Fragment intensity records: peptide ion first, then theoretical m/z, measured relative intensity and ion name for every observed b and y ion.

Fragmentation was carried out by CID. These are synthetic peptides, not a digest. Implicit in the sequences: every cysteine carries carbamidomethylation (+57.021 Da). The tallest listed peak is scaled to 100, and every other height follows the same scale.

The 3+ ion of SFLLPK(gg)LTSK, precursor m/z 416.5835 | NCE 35
234.145 3 y2
235.108 26 b2
335.193 6 y3
345.711 3 y5^2+
348.192 15 b3
394.237 100 y6^2+
400.737 7 b6^2+
448.277 7 y4
450.779 15 y7^2+
457.279 1 b7^2+
461.276 8 b4
507.321 80 y8^2+
507.803 40 b8^2+
558.329 1 b5
580.856 3 y9^2+
787.467 10 y6

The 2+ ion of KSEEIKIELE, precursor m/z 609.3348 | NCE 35
216.134 6 b2
261.145 21 y2
316.187 1 y5^2+
345.177 3 b3
358.203 3 b6^2+
390.187 5 y3
414.745 5 b7^2+
474.219 11 b4
479.266 15 b8^2+
501.771 2 y8^2+
503.271 7 y4
535.808 100 b9^2+
545.287 6 y9^2+
587.304 58 b5
631.366 25 y5
715.398 23 b6
744.450 21 y6
828.483 38 b7
873.493 15 y7
957.525 46 b8
1002.535 28 y8
1070.609 47 b9
1089.567 81 y9

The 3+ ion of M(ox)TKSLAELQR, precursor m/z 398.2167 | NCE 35
152.092 1 y2^2+
175.119 8 y1
208.634 11 y3^2+
249.090 3 b2
273.156 6 y4^2+
289.154 3 b5^2+
303.178 26 y2
308.674 10 y5^2+
324.673 21 b6^2+
365.216 7 y6^2+
377.185 100 b3
389.194 79 b7^2+
416.262 45 y3
445.736 11 b8^2+
464.217 2 b4
472.780 8 y8^2+
509.766 4 b9^2+
523.304 8 y9^2+
545.304 36 y4
577.301 11 b5
616.341 6 y5
648.339 12 b6
777.381 8 b7

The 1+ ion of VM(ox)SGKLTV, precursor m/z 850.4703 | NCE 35
247.111 3 b2
334.143 4 b3
391.165 7 b4
460.313 6 y4
517.334 7 y5
519.260 32 b5
604.366 48 y6
632.344 100 b6
733.391 74 b7
751.402 8 y7